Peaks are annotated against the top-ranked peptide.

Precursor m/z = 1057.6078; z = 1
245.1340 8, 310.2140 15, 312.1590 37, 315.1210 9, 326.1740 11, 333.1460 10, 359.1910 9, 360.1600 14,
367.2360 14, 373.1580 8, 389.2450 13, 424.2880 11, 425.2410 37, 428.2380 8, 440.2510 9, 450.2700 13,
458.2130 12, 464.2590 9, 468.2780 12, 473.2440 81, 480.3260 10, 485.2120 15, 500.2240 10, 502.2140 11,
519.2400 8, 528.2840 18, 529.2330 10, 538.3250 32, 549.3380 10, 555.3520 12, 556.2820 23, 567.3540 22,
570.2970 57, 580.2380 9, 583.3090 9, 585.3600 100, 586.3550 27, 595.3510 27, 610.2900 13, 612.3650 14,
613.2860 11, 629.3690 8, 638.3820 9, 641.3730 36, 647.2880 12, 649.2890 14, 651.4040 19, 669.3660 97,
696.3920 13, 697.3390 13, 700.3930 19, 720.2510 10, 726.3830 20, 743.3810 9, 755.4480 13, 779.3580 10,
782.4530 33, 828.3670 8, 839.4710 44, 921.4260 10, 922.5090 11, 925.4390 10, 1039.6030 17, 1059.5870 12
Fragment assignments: 389.2450 is y4; 585.3600 is y6 +PV; 700.3930 is y7 +D; 245.1340 is b2 +IM; 473.2440 is b4 +ID; 570.2970 is b5 +P; 669.3660 is b6 +V; 782.4530 is b7 +L; 839.4710 is b8 +G; 567.3540 is y6-H2O; 922.5090 is b9-H2O; 641.3730 is a6; 1039.6030 is prec-H2O; 310.2140 is internal PVL; 312.1590 is internal DPV; 326.1740 is internal IDP; 360.1600 is internal MID; 367.2360 is internal PVLG; 425.2410 is internal IDPV; 468.2780 is internal PVLGT; 586.3550 is y6 13C
Rank 1: IMIDPVLGTV (99%)
Modified residues: none
Elemental formula: C48H84N10O14S
Monoisotopic mass: 1056.5889 Da
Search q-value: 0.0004
Source protein: Elongation factor 2 (EEF2, P13639)
Neutral mass: 1056.601 Da
Stretches of unproven order: I1-M2, T9-V10

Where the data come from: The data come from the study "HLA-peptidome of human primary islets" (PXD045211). The sample derives from Homo sapiens. Was there a digestion step? No, the peptides were measured without protease treatment. The mass spectrometer was timsTOF SCP.